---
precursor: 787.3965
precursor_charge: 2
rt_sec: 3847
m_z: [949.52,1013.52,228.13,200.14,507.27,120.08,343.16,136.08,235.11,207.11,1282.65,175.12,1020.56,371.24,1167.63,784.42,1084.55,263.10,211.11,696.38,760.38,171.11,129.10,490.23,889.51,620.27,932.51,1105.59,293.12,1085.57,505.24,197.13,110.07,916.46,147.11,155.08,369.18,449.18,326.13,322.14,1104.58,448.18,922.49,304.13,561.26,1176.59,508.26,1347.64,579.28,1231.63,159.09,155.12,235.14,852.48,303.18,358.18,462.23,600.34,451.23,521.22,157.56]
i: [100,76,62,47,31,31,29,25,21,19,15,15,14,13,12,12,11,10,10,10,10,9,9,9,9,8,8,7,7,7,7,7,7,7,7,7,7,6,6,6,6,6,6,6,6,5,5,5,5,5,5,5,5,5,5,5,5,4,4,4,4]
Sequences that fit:
  NLDFAPGVNM[Oxidation]QPVR (0.99)
Modifications: oxidation on M10
Elemental formula: C68H108N20O21S
Calculated monoisotopic mass: 1572.7719 Da
Precursor mass error: +4.2 ppm
Intensity explained: 69%
Backbone bonds with an ion: 8 of 13
Protein's organism: Homo sapiens
Annotated peaks: 175.12 (y1), 371.24 (y3), 760.38 (y6), 916.46 (y8), 1013.52 (y9), 507.27 (y9^2), 1084.55 (y10), 1231.63 (y11), 228.13 (b2), 343.16 (b3), 490.23 (b4), 561.26 (b5), 696.38 (y6-CH4SO), 949.52 (y9-CH4SO), 1020.56 (y10-CH4SO), 1167.63 (y11-CH4SO), 1282.65 (y12-CH4SO), 211.11 (b2-NH3), 326.13 (b3-NH3), 200.14 (a2), 462.23 (a4), 155.08 (internal PG), 197.13 (internal PV), 235.11 (internal DF-CO), 263.10 (internal DF), 120.08 (imm. F)

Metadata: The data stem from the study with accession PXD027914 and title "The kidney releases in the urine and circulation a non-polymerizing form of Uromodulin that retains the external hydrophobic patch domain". In terms of species, the sample is from Homo sapiens. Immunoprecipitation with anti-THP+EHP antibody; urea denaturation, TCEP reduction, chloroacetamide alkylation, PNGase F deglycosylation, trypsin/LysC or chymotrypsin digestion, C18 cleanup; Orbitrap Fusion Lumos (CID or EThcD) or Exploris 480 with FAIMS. Sample details: material: urine; method: Orbitrap Exploris 480, FAIMS 3 compensation voltages, 180 min gradient. The proteins underwent trypsin digestion. Frag. method: HCD.